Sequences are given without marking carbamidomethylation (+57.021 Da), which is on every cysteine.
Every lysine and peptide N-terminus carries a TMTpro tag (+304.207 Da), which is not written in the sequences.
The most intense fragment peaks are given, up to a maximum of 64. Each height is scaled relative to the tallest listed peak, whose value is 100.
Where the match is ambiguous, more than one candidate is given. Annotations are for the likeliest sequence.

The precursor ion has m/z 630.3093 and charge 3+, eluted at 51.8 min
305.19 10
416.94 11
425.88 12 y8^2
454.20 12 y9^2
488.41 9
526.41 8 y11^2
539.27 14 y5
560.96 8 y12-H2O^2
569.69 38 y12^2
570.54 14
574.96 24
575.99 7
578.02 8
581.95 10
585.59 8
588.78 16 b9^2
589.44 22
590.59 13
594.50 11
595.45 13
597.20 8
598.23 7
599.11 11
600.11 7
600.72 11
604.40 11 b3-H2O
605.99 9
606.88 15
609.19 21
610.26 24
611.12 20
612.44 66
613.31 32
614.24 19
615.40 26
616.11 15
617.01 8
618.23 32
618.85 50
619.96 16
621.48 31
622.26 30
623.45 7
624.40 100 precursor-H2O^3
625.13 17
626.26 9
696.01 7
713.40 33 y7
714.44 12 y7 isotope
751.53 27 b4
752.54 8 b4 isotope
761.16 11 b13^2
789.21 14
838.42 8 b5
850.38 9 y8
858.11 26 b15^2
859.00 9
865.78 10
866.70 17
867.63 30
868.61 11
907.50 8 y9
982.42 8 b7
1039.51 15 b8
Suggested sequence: GPYESGSGHSSGLGHR
ID confidence: confident, 99%
Calculated mass: 1887.9148 Da | Precursor mass error: -4.6 ppm | Intensity explained: 34% | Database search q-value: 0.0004 | Protein's organism: Homo sapiens | Residues the ladder does not order: G1-E4, G6-S7, G12-L13, G14-H15

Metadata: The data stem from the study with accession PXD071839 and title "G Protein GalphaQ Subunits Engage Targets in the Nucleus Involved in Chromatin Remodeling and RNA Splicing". Biological source: Homo sapiens. Conditions of this sample: strain: HEK293A; material: cells; extract: streptavidin pulldown of biotinylated proteins; multiplexed conditions: Galphaq(Q209L)-TurboID, Galphaq(wild type)-TurboID, TurboID-CaaX control. Proteins were digested with trypsin. Instrument used: Orbitrap Fusion. Fragmentation used: CID. Fragment tolerance: 0.5 m/z.